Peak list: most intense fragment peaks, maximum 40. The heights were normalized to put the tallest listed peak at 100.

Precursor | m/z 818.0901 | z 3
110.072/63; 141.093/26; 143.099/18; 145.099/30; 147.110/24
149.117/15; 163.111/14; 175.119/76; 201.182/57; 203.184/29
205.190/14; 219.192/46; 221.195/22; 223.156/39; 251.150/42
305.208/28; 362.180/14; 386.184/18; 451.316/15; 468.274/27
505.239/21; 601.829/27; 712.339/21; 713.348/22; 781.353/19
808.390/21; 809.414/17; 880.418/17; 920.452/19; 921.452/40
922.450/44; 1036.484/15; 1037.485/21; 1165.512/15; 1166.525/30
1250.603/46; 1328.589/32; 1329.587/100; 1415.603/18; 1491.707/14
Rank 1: HLENK(+304.21)FEPSSVVFEGSADR
Confidence: 0.85
Chemical formula: C101[13C]7H166N29[15N]O35
Calculated mass: 2451.2337 Da
Precursor mass error: +6.0 ppm
Share of listed intensity explained: 31%
Bonds covered: 6 of 18
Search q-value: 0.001
Measured neutral mass: 2451.248 Da
Stretches of unproven order: H1-L2, E3-E7, P8-V11, F13-E14, G15-D18
Fragment matches:
110.072  H immonium
175.119  y1
223.156  a2
251.150  b2
362.180  b3-H2O
505.239  y5
601.829  b7(2+)
781.353  y7
880.418  y8
1250.603  y12

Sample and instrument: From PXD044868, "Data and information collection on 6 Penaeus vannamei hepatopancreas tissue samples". The origin of the sample is Penaeus vannamei. Sample conditions: material: hepatopancreas; treatment: white spot syndrome virus infection; time: 12 h post infection. Proteins were subjected to digestion with trypsin. MS/MS acquired on Q Exactive HF.